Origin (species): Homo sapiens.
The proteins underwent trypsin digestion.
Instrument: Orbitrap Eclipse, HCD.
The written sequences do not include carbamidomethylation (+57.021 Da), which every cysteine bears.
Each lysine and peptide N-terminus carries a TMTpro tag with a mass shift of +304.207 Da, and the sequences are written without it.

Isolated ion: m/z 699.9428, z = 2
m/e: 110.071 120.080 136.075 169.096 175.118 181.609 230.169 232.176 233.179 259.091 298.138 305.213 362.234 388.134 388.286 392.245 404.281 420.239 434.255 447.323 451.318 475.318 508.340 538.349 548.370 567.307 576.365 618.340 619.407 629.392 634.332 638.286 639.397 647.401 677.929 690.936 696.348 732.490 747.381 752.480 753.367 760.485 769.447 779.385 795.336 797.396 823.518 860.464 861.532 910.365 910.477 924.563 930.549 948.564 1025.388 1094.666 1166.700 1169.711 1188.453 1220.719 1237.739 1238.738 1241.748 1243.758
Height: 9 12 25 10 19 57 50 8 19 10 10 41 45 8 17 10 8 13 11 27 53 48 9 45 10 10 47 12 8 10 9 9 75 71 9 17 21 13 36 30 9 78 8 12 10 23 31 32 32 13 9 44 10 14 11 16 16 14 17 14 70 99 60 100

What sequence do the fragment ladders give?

The precursor at m/z 699.9428, charge 2+, has a neutral mass of 1397.871 Da.

For the y series, read from the C-terminus and start from water plus a proton (19.018):
y1 451.318: +432.300 = K(+304.21)
y2 538.349: +87.031 = S
y3 639.397: +101.048 = T
y4 752.480: +113.083 = L/I
y5 823.518: +71.038 = A
y6 924.563: +101.045 = T
Gap between the last y ion and the whole peptide (MH+): 474.32 = a gap (could be A + V, or G + L/I, after taking off the terminal +304.21, in either order)

b-ion ladder, read starting at the N-terminus, from a single proton (1.007):
b1 362.234: +361.227 = G with the terminal +304.21
b2 475.318: +113.084 = L/I
b3 576.365: +101.047 = T
b4 647.401: +71.036 = A
b5 760.485: +113.084 = L/I
b6 861.532: +101.047 = T
b7 948.564: +87.032 = S
Last b ion to MH+ minus water: 432.30 = K(+304.21)

This spectrum was matched to GITALTSK, which has a computed mass of 1397.874 Da. Caveat: nothing in these steps tells L from I.

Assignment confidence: 99%
Explained peaks: 305.213 (whole tag) | 362.234 (b1) | 447.323 (a2) | 451.318 (y1) | 475.318 (b2) | 538.349 (y2) | 548.370 (a3) | 576.365 (b3) | 619.407 (a4) | 629.392 (b4-18) | 639.397 (y3) | 647.401 (b4) | 690.936 (p-18^2) | 732.490 (a5) | 752.480 (y4) | 760.485 (b5) | 823.518 (y5) | 861.532 (b6) | 924.563 (y6) | 930.549 (b7-18) | 948.564 (b7)